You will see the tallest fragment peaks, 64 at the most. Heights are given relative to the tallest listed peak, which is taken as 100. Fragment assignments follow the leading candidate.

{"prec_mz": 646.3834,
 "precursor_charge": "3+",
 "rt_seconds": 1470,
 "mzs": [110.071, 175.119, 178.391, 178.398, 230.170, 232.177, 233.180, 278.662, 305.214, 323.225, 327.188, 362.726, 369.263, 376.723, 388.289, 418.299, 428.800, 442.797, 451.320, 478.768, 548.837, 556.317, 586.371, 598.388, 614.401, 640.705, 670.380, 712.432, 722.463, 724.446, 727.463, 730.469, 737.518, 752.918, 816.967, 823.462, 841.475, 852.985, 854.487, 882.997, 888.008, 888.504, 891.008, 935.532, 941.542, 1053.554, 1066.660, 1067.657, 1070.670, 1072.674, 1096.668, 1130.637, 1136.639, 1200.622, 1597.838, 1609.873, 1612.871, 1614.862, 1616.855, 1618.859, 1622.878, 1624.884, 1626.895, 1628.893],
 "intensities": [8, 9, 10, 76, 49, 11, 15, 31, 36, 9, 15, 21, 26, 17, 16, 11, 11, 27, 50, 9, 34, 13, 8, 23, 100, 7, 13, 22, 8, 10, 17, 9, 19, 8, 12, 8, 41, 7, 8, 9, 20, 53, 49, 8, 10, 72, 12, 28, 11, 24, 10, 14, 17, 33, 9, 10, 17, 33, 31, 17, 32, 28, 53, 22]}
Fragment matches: intact tag at 305.214 | b1++ at 369.263 | b2++ at 442.797 | y1 at 451.320 | b4++ at 548.837 | y2 at 598.388 | prec-NH3+++ at 640.705 | b6++ at 670.380 | y3 at 712.432 | b1 at 737.518 | y4-H2O at 823.462 | y4 at 841.475 | y6 at 1053.554 | b4 at 1096.668 | y7 at 1200.622
Best match: [TMTpro]-K[TMTpro]FPDENFK[TMTpro] [secure]
Formula: C72[13C]21H144N14[15N]6O23 | Precursor error: +2.3 ppm | Intensity explained: 29% | Bonds covered: 6 of 7 | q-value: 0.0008 | Protein: Peptidyl-prolyl cis-trans isomerase (CPR1, P14832) | Protein positions: 80-87 | Cleavage: one end was not made by the enzyme

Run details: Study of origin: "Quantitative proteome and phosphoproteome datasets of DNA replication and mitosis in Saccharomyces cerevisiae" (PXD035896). The sample comes from Saccharomyces cerevisiae. Conditions of this sample: strain: W303; material: cells; genotype: wild type; medium: YEPD (yeast extract, peptone, glucose); method: TMT isobaric labelling. Cleavage enzyme: trypsin. Frag. method: HCD.